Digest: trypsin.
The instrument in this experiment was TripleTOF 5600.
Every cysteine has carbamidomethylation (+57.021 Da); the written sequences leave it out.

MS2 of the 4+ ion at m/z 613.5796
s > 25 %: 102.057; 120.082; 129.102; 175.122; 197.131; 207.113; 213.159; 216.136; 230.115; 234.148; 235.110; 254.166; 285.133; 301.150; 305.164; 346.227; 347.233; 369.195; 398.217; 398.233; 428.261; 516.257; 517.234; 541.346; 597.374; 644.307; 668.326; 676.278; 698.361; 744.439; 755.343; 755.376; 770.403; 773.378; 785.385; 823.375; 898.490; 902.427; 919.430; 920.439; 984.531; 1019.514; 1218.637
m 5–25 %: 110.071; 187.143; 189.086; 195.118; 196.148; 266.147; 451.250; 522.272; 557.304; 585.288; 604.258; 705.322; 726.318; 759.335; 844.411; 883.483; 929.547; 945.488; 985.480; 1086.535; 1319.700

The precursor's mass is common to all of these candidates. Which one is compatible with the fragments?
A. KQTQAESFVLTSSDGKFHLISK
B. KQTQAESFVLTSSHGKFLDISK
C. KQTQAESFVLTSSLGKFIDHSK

A (KQTQAESFVLTSSDGKFHLISK). Counting the matched b and y ions gives 12 for A, 9 for B and 8 for C.

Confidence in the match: secure
Annotation:
110.071,immonium H
120.082,immonium F
129.102,y1-H2O
216.136,y2-H2O
234.148,y2
301.150,TQA internal
347.233,y3
398.217,FHL internal
428.261,y7-NH3++
557.304,b5
597.374,y5
668.326,b6-H2O
744.439,y6
755.376,b7-H2O
773.378,b7
883.483,y16++
902.427,b8-H2O
920.439,b8
929.547,y8
1019.514,b9
1218.637,y11
1319.700,y12